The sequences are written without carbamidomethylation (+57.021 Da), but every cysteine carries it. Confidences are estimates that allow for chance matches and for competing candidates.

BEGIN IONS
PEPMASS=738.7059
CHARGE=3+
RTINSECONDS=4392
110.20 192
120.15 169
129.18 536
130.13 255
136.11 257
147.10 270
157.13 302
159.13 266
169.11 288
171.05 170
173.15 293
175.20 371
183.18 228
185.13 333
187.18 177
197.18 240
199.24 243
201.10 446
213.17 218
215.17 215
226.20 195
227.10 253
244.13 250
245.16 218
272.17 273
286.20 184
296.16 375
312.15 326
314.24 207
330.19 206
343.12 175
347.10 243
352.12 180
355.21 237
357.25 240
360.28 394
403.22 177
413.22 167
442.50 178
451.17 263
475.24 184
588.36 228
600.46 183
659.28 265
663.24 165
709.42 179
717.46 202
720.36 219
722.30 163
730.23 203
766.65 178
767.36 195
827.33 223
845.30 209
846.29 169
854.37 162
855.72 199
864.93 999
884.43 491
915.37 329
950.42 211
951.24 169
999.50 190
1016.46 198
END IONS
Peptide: LSLATPVDEAW[+31.9898]DGPAALDGKR
Assignment confidence: 85%
Next best: none
Modified residues: dioxidation on W11; Theoretical neutral mass: 2213.0964 Da; Bond coverage: 14 of 20; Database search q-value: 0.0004; Order not fixed by the main ion series: L1-S2, P6-D8, E9-W11, G19-K20
Ions assigned:
| m/z | ion |
|---|---|
| 157.13 | y1-H2O |
| 173.15 | a2 |
| 175.20 | y1 |
| 183.18 | b2-H2O |
| 201.10 | b2 |
| 286.20 | a3 or y2-NH3 |
| 296.16 | b3-H2O |
| 314.24 | b3 |
| 330.19 | y6++ |
| 360.28 | y3 |
| 475.24 | y4 |
| 588.36 | y5 |
| 659.28 | y6 |
| 709.42 | y13++ |
| 730.23 | y7 |
| 827.33 | y8 |
| 864.93 | y16++ |
| 884.43 | y9 |
| 915.37 | y17++ |
| 999.50 | y10 |

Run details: The sample derives from Salmonella phage SPN3US. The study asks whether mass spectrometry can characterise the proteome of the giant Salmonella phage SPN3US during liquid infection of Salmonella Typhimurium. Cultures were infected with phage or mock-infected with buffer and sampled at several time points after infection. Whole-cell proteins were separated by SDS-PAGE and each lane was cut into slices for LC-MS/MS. Sample conditions: material: cells; medium: M9CA medium with glucose. Protein cleavage by trypsin. Data were collected on Orbitrap Fusion Lumos. Fragment m/z values are accurate only to about 0.5.